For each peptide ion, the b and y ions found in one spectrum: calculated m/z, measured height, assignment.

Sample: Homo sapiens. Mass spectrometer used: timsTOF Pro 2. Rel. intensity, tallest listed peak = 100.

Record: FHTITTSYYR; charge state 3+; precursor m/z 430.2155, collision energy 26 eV
285.135   71 b2
300.661   34 b5++
338.182   45 y2
386.182   55 b3
476.232   32 b8++
499.266   40 b4
501.246   70 y3
588.278   43 y4
600.314   25 b5
689.325   100 y5
701.362   25 b6
788.394   19 b7
790.373   21 y6
903.457   15 y7
1004.505   26 y8

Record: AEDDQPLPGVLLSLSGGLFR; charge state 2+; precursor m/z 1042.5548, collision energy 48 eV
431.141   34 b4
435.271   2 y3
549.314   5 y5
559.199   40 b5
636.346   21 y6
656.252   24 b6
749.430   3 y7
769.336   100 b7
836.462   52 y8
866.389   15 b8
923.411   12 b9
949.547   4 y9
1022.479   13 b10
1062.631   15 y10
1135.563   23 b11
1161.699   12 y11
1218.720   10 y12
1248.647   12 b12
1315.773   34 y13
1335.679   11 b13
1525.910   20 y15

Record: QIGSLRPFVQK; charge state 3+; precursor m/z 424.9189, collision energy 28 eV
275.171   61 y2
374.240   53 y3
386.203   48 b4
444.277   61 y7++
499.287   54 b5
516.303   100 y9++
618.361   28 y5
752.441   23 b7
774.462   33 y6
974.578   18 y8
1031.600   22 y9